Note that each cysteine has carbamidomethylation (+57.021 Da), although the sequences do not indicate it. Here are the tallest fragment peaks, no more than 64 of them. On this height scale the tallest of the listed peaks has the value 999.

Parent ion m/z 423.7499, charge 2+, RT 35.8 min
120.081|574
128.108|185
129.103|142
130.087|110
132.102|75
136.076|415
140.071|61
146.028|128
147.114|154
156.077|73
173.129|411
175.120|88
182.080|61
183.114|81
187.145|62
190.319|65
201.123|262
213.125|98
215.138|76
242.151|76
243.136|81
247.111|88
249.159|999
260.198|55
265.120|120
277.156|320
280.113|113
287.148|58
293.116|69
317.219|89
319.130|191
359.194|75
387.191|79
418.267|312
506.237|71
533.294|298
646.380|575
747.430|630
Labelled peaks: 147.114: y1, 260.198: y2, 317.219: y3, 418.267: y4, 533.294: y5, 646.380: y6, 747.430: y7, 201.123: b2, 129.103: y1-H2O, 130.087: y1-NH3, 183.114: b2-H2O, 173.129: a2, 187.145: internal TI-CO, 215.138: internal TI, 387.191: internal IDTG
Sequences that fit:
* VTIDTGLK, probability 0.99
Modifications: none | Formula: C37H67N9O13 | Precursor error: -0.7 ppm | Explained intensity: 45% | Protein match: DNA, SC020 (AO090020000699, Q2U3M3) | Position in protein: 255-262 | Precursor neutral mass: 845.485 Da | Stretches of unproven order: none

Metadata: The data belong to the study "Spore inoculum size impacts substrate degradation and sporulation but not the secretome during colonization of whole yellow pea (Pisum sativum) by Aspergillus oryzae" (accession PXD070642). The study's record names Lathyrus oleraceus and Aspergillus oryzae RIB40. Recorded for this sample: material: aqueous extract of colonized pea; time: 7 days; medium: whole yellow pea (solid-state fermentation). Cleaved with trypsin. MS used: Orbitrap Exploris 480.